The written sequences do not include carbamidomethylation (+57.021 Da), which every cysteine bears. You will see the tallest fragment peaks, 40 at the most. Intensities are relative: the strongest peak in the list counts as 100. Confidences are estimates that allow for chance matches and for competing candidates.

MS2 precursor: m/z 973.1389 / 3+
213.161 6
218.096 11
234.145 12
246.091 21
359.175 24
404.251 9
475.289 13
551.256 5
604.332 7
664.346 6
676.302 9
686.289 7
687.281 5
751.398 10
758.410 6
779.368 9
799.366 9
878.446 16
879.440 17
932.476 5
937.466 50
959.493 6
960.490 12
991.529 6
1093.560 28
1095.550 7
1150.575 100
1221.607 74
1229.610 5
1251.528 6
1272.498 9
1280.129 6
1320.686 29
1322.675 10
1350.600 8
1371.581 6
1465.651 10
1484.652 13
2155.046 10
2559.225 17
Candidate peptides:
1. NMITGTSQADCAVLIVAGGVGEFEAGISK and a sodium ion in place of a proton (+21.982 Da), position not fixed by the fragments (confidence 90%)
Observed mass: 2916.395 Da
Ion assignments:
mz,ion
213.16,int(VL)
218.10,a2
234.15,y2
246.09,b2
359.18,b3
404.25,y4
475.29,y5
604.33,y6
751.40,y7
937.47,y9
1093.56,y11
1150.58,y12
1221.61,y13
1229.61,y25²⁺
1272.50,b12
1280.13,y26²⁺
1320.69,y14
1371.58,b13
1484.65,b14
2559.23,y26

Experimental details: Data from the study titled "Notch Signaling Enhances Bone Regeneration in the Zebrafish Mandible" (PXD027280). Derived from Danio rerio. Experimental condition: material: regenerating mandible tissue. Protein digestion was performed with trypsin. The instrument in this experiment was Q Exactive HF. The software merged each recognised isotope cluster into one peak at charge 1.